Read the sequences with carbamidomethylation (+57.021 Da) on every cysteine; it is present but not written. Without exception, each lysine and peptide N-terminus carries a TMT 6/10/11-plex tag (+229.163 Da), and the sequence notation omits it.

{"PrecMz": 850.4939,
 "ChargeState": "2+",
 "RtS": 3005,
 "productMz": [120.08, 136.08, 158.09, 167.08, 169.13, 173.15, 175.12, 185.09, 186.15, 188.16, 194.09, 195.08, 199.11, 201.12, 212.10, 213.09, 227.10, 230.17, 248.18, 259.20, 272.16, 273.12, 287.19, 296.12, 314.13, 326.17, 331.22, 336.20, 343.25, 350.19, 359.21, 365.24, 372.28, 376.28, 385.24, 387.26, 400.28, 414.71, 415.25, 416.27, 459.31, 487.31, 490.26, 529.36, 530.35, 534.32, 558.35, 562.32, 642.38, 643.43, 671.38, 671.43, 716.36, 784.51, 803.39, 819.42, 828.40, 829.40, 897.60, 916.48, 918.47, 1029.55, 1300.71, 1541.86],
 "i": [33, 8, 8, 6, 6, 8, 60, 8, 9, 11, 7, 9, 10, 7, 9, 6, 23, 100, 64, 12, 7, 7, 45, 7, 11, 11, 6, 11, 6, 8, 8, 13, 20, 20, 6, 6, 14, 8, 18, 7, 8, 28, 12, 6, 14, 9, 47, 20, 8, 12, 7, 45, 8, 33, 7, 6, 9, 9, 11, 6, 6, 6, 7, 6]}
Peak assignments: 175.12 y1, 490.26 y4, 716.36 y6, 803.39 y7, 916.48 y8, 1029.55 y9, 1300.71 y12, 287.19 b1, 400.28 b2, 487.31 b3, 558.35 b4, 671.43 b5, 784.51 b6, 897.60 b7, 158.09 y1-NH3, 273.12 y2-NH3, 259.20 a1, 372.28 a2, 459.31 a3, 530.35 a4, 643.43 a5, 272.16 internal ISA, 296.12 internal SPE-H2O, 314.13 internal SPE, 326.17 internal PEV, 385.24 internal ISAL, 230.17 tag ion
Best candidate: GISALLLSPEVTDR
Assignment confidence: firm, 99%
Modified residues: only the fixed ones
Chemical formula: C72[13C]4H131N18[15N]O24
Intensity explained: 57%
Bonds covered: 10 of 13
Source protein: Sodium/calcium exchanger 3 (Slc8a3, P70549)
Precursor neutral mass: 1698.973 Da

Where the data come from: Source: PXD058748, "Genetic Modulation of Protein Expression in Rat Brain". Biological source: Rattus norvegicus. Sample details: material: whole brain. Digest: trypsin. The mass spectrometer used was Orbitrap Fusion, with HCD as the fragmentation method.